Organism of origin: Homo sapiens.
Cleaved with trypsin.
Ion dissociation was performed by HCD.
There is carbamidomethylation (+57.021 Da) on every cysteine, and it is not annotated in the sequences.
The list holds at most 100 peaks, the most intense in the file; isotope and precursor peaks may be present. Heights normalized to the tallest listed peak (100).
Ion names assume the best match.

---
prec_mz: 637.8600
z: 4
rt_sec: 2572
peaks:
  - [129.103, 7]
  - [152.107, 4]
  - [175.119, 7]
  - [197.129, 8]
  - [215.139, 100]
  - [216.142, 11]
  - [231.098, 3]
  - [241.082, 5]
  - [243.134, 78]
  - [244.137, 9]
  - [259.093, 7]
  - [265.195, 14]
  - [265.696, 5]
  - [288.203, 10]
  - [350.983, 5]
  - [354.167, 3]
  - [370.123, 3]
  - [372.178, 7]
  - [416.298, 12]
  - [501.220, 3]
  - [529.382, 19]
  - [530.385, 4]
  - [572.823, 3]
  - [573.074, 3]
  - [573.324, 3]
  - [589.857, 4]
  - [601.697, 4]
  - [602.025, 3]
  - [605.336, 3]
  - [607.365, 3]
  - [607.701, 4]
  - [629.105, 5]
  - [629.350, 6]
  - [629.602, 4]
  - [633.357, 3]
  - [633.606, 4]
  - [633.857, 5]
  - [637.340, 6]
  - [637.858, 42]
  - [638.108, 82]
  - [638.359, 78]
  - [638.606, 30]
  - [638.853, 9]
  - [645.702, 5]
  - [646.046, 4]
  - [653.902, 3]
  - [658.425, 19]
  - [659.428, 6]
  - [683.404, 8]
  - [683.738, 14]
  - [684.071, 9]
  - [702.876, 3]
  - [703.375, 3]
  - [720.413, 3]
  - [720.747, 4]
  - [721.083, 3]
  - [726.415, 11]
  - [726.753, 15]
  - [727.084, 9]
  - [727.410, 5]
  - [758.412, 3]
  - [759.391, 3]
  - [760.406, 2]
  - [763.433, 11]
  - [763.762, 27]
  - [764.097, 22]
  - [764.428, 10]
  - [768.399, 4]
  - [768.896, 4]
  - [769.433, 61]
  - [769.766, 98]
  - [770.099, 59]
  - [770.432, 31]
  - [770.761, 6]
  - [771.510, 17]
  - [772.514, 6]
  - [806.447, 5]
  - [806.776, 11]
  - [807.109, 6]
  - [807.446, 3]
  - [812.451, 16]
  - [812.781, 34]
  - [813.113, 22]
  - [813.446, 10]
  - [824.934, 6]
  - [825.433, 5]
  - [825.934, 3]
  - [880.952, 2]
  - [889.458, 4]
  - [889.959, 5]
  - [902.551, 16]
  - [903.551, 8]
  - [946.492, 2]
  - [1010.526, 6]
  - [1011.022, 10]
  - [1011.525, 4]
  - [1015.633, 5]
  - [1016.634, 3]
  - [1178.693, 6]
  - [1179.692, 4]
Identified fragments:
* 175.12 = y1
* 288.20 = y2
* 416.30 = y3
* 529.38 = y4
* 265.20 = y4++
* 658.43 = y5
* 771.51 = y6
* 902.55 = y7
* 1015.63 = y8
* 1178.69 = y9
* 589.86 = y9++
* 653.90 = y10++
* 607.37 = y14+++
* 645.70 = y15+++
* 683.40 = y16+++
* 726.42 = y17+++
* 769.43 = y18+++
* 812.45 = y19+++
* 243.13 = b2
* 372.18 = b3
* 501.22 = b4
* 889.46 = b14++
* 1010.53 = b16++
* 354.17 = b3-H2O
* 880.95 = b14-NH3++
* 215.14 = a2
* 633.36 = prec-H2O++++
* 633.61 = prec-NH3++++
* 637.86 = prec++++
* 231.10 = internal EE-CO
* 241.08 = internal EE-H2O
* 259.09 = internal EE
* 216.14 = a2 isotope
* 244.14 = b2 isotope
* 265.70 = y4++ isotope
* 530.39 = y4 isotope
* 607.70 = y14+++ isotope
* 633.86 = prec-NH3++++ isotope
* 638.11 = prec++++ isotope
* 638.36 = prec++++ 2nd isotope
* 638.61 = prec++++ 3rd isotope
* 659.43 = y5 isotope
* 683.74 = y16+++ isotope
* 684.07 = y16+++ 2nd isotope
* 726.75 = y17+++ isotope
* 727.08 = y17+++ 2nd isotope
* 769.77 = y18+++ isotope
* 770.10 = y18+++ 2nd isotope
* 770.43 = y18+++ 3rd isotope
* 772.51 = y6 isotope
* 812.78 = y19+++ isotope
* 813.11 = y19+++ 2nd isotope
* 813.45 = y19+++ 3rd isotope
* 889.96 = b14++ isotope
* 903.55 = y7 isotope
* 1011.02 = b16++ isotope
* 1011.53 = b16++ 2nd isotope
* 1016.63 = y8 isotope
* 1179.69 = y9 isotope
Candidate peptides:
  LEEELDQEKKKYIMLEIKLR (99%)
PTMs: none | Calculated mass: 2547.3982 Da | Matched intensity: 82% | Residues the ladder does not order: Q7-K10